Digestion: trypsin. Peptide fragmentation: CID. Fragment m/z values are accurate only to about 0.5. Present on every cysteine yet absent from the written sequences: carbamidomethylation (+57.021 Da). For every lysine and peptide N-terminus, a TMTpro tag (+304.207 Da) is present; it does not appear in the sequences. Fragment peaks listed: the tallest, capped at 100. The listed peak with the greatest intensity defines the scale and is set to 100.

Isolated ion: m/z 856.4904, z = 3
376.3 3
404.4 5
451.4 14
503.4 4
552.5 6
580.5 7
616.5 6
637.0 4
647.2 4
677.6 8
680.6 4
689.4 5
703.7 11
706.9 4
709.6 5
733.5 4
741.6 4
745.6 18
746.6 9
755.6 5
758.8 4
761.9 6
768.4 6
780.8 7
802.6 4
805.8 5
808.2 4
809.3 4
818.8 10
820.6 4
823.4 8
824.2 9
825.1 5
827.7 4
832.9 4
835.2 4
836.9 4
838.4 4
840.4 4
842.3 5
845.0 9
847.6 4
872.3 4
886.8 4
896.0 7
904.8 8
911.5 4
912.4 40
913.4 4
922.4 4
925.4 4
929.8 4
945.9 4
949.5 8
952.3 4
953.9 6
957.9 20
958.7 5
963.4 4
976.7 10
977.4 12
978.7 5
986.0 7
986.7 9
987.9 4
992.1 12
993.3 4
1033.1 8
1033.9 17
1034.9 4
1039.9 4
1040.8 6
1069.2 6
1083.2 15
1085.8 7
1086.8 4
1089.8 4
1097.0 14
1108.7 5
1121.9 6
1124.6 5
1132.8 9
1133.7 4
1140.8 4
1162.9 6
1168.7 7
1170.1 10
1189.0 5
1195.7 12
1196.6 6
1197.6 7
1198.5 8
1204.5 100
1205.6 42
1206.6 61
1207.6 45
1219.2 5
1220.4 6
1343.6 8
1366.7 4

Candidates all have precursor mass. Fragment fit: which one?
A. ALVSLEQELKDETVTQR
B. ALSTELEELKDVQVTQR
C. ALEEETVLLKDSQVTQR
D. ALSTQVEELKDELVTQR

Candidate D. In terms of matched b and y ions, the counts are 10 for A, 12 for B, 13 for C and 22 for D.

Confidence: secure
Peak identities:
912.4	b11(2+)
745.6	y6
1097.0	y16(2+)
703.7	y9(2+)
976.7	b12(2+)
746.6	y6 M+1
823.4	y11-H2O(2+)
616.5	y5
503.4	y4
376.3	b1